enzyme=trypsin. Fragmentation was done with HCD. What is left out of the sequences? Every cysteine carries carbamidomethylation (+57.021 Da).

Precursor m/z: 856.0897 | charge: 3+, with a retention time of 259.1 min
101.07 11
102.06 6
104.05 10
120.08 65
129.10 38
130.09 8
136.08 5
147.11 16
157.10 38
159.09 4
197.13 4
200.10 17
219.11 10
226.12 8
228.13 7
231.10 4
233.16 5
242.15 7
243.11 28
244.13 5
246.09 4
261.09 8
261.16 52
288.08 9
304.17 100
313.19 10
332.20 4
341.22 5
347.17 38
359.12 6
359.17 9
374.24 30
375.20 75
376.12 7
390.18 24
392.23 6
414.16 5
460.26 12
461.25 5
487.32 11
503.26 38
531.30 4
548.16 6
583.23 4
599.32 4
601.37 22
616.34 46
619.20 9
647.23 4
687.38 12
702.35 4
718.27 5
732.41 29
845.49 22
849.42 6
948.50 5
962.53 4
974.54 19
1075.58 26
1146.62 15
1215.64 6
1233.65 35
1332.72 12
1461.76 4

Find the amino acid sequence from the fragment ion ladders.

The precursor sits at m/z 856.0897 with charge 3+, so the neutral mass is 2565.247 Da.

y series, C-terminal residue first, counted from water plus a proton (19.018):
y1 147.11: +128.09 = K
y2 261.16: +114.05 = N
y3 374.24: +113.08 = L/I
y4 487.32: +113.08 = L/I
y5 601.37: +114.05 = N
y6 732.41: +131.04 = M
y7 845.49: +113.08 = L/I
y8 974.54: +129.05 = E
y9 1075.58: +101.04 = T
y10 1146.62: +71.04 = A
y11 1233.65: +87.03 = S
y12 1332.72: +99.07 = V
y13 1461.76: +129.04 = E
Remaining mass between the last y ion and MH+: 1104.49 = residues left unassigned

b ladder from the N-terminus, baseline proton = 1.007:
b ion 157.10: +156.09 = a gap that fits R, or G + V (order open)
b ion 304.17: +147.07 = F
b ion 375.20: +71.03 = A
b ion 503.26: +128.06 = Q
b ion 616.34: +113.08 = L/I
b ion 687.38: +71.04 = A

Between the cleavages of b 687.38 and y 1461.76, by the precursor mass: 418.12 = residues left unassigned

These steps get as far as <gap 156.09>FAQLA<gap 418.12>EVSATELMNLLNK, leaving the gaps open. Each L may be isoleucine.

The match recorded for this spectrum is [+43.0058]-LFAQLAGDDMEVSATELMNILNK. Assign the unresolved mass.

[+43.0058]-L weighs 156.090, for the gap of 156.09.
GDDM weighs 418.116, for the gap of 418.12.
Peptide mass: 2565.245 Da (calculated).

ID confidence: 99%
Ions assigned: {"147.11": "y1", "261.16": "y2", "374.24": "y3", "487.32": "y4", "601.37": "y5", "732.41": "y6", "845.49": "y7", "974.54": "y8", "1075.58": "y9", "1146.62": "y10", "1233.65": "y11", "1332.72": "y12", "1461.76": "y13", "157.10": "b1", "304.17": "b2", "375.20": "b3", "503.26": "b4", "616.34": "b5", "687.38": "b6", "130.09": "y1-NH3", "244.13": "y2-NH3", "1215.64": "y11-H2O", "599.32": "b5-NH3", "129.10": "a1", "200.10": "AQ internal", "219.11": "FA internal", "228.13": "NI internal", "231.10": "TE internal", "242.15": "QL internal", "246.09": "MN internal", "261.09": "ME internal", "288.08": "GDD internal", "313.19": "AQL internal", "341.22": "NIL internal", "347.17": "FAQ internal", "359.12": "AGDD internal", "359.17": "LMN internal", "376.12": "DME internal", "460.26": "FAQL internal", "101.07": "Imm-Q", "102.06": "Imm-E", "104.05": "Imm-M", "120.08": "Imm-F"}